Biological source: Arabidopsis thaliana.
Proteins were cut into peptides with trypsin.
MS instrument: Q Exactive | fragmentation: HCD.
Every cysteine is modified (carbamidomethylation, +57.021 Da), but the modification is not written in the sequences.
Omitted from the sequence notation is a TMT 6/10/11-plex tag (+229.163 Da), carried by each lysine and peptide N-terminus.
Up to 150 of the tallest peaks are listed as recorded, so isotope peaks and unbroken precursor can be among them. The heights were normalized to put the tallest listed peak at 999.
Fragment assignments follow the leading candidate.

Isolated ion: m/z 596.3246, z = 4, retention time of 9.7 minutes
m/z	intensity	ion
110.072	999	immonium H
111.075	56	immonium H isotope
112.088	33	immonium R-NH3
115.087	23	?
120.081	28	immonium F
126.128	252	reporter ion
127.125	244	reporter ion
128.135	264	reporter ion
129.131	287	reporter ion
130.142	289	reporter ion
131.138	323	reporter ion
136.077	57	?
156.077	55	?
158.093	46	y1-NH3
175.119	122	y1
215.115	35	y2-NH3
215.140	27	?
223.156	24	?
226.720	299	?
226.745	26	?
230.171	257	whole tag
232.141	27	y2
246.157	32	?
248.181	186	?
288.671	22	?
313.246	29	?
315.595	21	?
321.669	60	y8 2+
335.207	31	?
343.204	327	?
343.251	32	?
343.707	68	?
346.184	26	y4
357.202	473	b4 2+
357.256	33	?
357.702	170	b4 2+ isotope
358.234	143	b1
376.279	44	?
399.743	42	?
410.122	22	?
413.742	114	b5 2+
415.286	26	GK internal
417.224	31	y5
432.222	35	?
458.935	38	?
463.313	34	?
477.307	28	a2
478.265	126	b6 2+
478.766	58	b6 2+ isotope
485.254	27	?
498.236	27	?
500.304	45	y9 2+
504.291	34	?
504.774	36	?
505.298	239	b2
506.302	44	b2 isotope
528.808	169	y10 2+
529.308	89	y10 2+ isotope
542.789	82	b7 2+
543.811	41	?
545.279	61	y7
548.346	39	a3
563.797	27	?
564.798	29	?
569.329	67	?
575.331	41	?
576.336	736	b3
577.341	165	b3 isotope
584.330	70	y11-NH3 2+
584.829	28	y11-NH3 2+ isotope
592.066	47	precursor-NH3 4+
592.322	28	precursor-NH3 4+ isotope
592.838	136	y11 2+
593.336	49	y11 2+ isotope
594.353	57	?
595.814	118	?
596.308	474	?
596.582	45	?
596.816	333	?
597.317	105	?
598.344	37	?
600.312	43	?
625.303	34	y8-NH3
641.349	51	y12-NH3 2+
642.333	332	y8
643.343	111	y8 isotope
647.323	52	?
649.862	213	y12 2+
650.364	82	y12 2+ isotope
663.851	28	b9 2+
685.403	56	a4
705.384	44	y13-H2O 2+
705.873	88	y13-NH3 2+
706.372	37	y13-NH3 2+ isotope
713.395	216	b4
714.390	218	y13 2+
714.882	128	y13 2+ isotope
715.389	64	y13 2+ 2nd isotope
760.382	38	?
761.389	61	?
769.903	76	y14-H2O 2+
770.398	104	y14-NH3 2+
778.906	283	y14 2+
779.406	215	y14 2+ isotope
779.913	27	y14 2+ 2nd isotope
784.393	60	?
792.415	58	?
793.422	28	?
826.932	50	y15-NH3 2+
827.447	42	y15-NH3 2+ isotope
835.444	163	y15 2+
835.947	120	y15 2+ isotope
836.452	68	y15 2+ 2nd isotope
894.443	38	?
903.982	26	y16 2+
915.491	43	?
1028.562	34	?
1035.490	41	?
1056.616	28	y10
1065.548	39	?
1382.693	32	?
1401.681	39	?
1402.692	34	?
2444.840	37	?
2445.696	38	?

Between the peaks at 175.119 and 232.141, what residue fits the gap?
The separation is 57.022, consistent with glycine (G) at residue mass 57.021.

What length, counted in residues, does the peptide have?
A total of 19 residues.

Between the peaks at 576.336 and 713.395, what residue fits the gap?
Peak-to-peak difference 137.059; matches histidine (H), residue mass 137.059.

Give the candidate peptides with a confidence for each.
QFAHLEENQGKPGAAGGGR
Est. probability: 90%

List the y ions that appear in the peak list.
y1, y2, y4, y5, y7, y8, y9, y10, y11, y12, y13, y14, y15 and y16.

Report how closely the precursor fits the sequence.
From the calculated m/z, 596.3224, an error of +3.7 ppm follows.